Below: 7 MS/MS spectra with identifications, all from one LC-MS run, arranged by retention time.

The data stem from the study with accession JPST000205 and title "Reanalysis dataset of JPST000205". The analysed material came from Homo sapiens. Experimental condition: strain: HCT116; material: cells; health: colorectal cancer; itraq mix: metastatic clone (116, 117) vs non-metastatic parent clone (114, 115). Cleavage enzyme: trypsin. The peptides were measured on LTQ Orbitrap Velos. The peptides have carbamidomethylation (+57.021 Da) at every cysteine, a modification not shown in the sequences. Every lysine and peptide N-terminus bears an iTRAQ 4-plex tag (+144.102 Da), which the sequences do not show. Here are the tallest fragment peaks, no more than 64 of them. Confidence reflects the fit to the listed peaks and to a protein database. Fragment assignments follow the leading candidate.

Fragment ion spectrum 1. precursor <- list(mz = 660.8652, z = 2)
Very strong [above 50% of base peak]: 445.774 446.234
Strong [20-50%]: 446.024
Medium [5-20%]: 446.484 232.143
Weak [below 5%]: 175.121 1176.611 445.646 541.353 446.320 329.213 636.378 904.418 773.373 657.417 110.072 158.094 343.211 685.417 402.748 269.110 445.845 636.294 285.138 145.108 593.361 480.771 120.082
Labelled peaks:
- 175.121: y1+ +R
- 232.143: y2+ +G
- 773.373: y6+
- 904.418: y7+ +M
- 685.417: b3+ +KMH
- 480.771: b5++ +FQ
- 158.094: y1-NH3+
- 657.417: a3+
- 110.072: imm. H
- 120.082: imm. F
Interpretation: KMHFQEGR 0.90
Taxon: Homo sapiens

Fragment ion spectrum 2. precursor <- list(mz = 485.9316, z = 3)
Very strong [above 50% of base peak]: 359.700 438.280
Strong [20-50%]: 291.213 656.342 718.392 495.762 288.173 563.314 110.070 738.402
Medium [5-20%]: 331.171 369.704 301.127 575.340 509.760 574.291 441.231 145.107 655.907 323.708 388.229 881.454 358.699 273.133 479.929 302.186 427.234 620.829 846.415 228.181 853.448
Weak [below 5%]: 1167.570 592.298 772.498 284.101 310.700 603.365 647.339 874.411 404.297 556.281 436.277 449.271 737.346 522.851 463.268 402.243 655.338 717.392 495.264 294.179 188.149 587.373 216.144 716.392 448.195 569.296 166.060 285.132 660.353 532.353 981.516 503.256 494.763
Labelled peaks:
- 291.213: y1+ +K
- 438.280: y2+ +F
- 575.340: y3+ +H
- 288.173: y3++
- 738.402: y4+ +Y
- 369.704: y4++
- 563.314: y6++ +KD
- 620.829: y7++ +D
- 216.144: b1+ +A
- 331.171: b2+ +D
- 603.365: b3+ +K
- 302.186: b3++
- 718.392: b4+ +D
- 359.700: b4++
- 881.454: b5+ +Y
- 441.231: b5++
- 509.760: b6++ +H
- 574.291: b7-H2O++
- 188.149: a1+
- 479.929: parent-H2O+++
- 273.133: internal YH-CO
- 285.132: internal HF
- 301.127: internal YH
- 388.229: internal DK
- 448.195: internal YHF
- 503.256: internal DKD
- 110.070: imm. H
- 145.107: whole tag
Interpretation: ADKDYHFK 0.90
Taxon: Homo sapiens

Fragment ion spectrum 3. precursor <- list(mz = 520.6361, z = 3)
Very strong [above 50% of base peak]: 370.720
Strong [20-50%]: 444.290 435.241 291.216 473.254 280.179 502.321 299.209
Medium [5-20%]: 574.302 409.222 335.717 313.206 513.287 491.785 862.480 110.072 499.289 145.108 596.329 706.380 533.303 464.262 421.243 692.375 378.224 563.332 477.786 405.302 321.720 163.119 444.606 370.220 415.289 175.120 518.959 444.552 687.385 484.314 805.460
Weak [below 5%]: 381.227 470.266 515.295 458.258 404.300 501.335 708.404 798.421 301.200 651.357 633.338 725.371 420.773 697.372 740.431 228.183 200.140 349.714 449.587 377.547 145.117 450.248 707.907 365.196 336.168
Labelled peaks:
- 175.120: y1+ +R
- 450.248: y3+ +FQ
- 563.332: y4+ +I
- 692.375: y5+ +E
- 805.460: y6+ +L
- 862.480: y7+ +G
- 349.714: b4++
- 378.224: b5++ +G
- 499.289: b7++ +LE
- 110.072: imm. H
Interpretation: KGSHGLEIFQR 0.90

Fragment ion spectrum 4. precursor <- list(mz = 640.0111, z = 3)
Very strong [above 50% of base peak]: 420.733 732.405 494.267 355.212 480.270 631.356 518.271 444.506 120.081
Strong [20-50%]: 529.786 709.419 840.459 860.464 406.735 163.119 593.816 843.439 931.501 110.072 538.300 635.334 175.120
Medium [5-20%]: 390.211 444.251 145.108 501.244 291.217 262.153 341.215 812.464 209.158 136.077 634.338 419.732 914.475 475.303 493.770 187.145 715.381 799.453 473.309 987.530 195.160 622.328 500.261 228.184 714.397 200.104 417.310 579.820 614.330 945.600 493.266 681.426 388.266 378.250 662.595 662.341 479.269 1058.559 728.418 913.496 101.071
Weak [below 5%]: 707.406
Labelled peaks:
- 175.120: y1+ +R
- 262.153: y2+ +S
- 390.211: y3+ +Q
- 518.271: y4+ +Q
- 631.356: y5+ +L
- 732.405: y6+ +T
- 860.464: y7+ +Q
- 931.501: y8+ +A
- 417.310: b1+ +K
- 209.158: b1++
- 709.419: b3+ +YE
- 355.212: b3++
- 840.459: b4+ +M
- 420.733: b4++
- 987.530: b5+ +F
- 494.267: b5++
- 1058.559: b6+ +A
- 529.786: b6++
- 593.816: b7++ +Q
- 500.261: y4-H2O+
- 501.244: y4-NH3+
- 614.330: y5-NH3+
- 714.397: y6-H2O+
- 715.381: y6-NH3+
- 843.439: y7-NH3+
- 913.496: y8-H2O+
- 914.475: y8-NH3+
- 635.334: b8-H2O++
- 681.426: a3+
- 812.464: a4+
- 634.338: parent-NH3+++
- 200.104: internal AQ
- 101.071: imm. Q
- 120.081: imm. F
- 136.077: imm. Y
Interpretation: KYEMFAQTLQQSR 0.99
Taxon: Homo sapiens

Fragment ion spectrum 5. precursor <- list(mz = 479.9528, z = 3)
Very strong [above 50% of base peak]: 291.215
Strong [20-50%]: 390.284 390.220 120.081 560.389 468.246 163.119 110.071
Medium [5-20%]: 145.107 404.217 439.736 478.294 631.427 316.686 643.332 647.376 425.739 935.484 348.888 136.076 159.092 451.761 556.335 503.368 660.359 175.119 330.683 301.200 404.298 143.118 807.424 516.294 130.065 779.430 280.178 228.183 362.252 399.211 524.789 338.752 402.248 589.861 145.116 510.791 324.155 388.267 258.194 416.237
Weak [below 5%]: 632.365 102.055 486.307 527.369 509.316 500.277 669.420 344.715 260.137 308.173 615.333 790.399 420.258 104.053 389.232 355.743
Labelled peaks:
- 291.215: y1+ +K
- 390.284: y2+ +V
- 503.368: y3+ +L
- 560.389: y4+ +G
- 631.427: y5+ +A
- 589.861: y9++
- 260.137: b1+ +D
- 416.237: b2+ +R
- 660.359: b4+ +PF
- 330.683: b4++
- 807.424: b5+ +F
- 404.217: b5++
- 439.736: b6++ +A
- 935.484: b7+ +G
- 468.246: b7++
- 524.789: b8++ +L
- 399.211: b2-NH3+
- 643.332: b4-NH3+
- 790.399: b5-NH3+
- 632.365: a4+
- 779.430: a5+
- 120.081: imm. F
Interpretation: DRPFFAGLVK 0.99

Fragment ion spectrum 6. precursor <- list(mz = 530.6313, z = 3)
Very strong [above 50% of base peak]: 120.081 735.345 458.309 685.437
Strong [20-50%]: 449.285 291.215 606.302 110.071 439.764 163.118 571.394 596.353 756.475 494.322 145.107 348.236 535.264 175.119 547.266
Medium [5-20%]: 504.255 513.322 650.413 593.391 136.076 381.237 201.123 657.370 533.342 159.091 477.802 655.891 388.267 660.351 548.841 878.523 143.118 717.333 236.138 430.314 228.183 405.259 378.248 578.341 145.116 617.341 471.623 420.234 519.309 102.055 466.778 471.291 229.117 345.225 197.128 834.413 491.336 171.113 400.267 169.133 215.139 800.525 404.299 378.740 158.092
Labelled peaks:
- 175.119: y1+ +R
- 535.264: y4+ +SCI
- 606.302: y5+ +A
- 735.345: y6+ +E
- 834.413: y7+ +V
- 345.225: b2+ +SL
- 458.309: b3+ +L
- 571.394: b4+ +I
- 685.437: b5+ +N
- 756.475: b6+ +A
- 158.092: y1-NH3+
- 717.333: y6-H2O+
- 430.314: a3+
- 102.055: imm. E
Interpretation: SLLINAVEASCIR 0.99

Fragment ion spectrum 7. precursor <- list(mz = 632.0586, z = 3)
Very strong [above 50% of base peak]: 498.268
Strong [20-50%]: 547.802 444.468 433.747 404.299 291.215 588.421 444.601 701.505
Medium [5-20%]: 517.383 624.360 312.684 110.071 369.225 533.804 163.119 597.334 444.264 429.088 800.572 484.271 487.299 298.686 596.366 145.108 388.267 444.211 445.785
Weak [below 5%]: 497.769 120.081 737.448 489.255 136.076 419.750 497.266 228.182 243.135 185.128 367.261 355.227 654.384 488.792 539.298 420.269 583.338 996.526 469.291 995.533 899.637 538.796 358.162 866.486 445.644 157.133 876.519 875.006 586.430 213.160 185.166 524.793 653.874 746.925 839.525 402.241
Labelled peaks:
- 291.215: y1+ +K
- 404.299: y2+ +L
- 517.383: y3+ +L
- 588.421: y4+ +A
- 701.505: y5+ +L
- 800.572: y6+ +V
- 899.637: y7+ +V
- 487.299: b4+
- 624.360: b5+ +H
- 312.684: b5++
- 737.448: b6+ +L
- 369.225: b6++
- 866.486: b7+ +E
- 433.747: b7++
- 995.533: b8+ +E
- 498.268: b8++
- 547.802: b9++ +V
- 597.334: b10++ +V
- 653.874: b11++ +L
- 469.291: b4-H2O+
- 538.796: b9-H2O++
- 596.366: a5+
- 157.133: internal LA-CO
- 185.128: internal LA
- 185.166: internal VL-CO
- 213.160: internal VL
- 243.135: internal LE
- 358.162: internal EEV
- 110.071: imm. H
- 145.108: whole tag
- 539.298: b9-H2O++ M+1
Interpretation: ALTGHLEEVVLALLK 0.99
Taxon: Homo sapiens